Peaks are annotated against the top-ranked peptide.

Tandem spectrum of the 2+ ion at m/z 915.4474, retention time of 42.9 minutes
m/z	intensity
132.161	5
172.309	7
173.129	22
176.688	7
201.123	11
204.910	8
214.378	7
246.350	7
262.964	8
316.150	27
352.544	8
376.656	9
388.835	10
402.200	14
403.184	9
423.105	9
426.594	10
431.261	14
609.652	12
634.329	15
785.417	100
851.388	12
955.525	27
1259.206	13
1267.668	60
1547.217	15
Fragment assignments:
173.13 a2+
201.12 b2+
316.15 b3+
403.18 b4+
431.26 y4+
634.33 y12++
785.42 y7+
955.53 y9+
1267.67 y12+
Shortlist:
1. SLDSC[+57.0215]PSQGLPQEGQVK [0.90]
Modified residues: carbamidomethylation on C5
Molecular formula: C75H124N22O29S
Intensity explained: 64%
Neutral mass: 1828.880 Da
Order taken from the database: S1-L2, P6-Q8, G9-L10, P11-E13, G14-K17

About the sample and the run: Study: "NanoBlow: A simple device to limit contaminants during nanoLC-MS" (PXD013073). The sample is from Mus musculus. The sample: material: brain tryptic digest; dose: 100 ng peptide injected. Cleavage enzyme: trypsin. Setup: Q Exactive, HCD.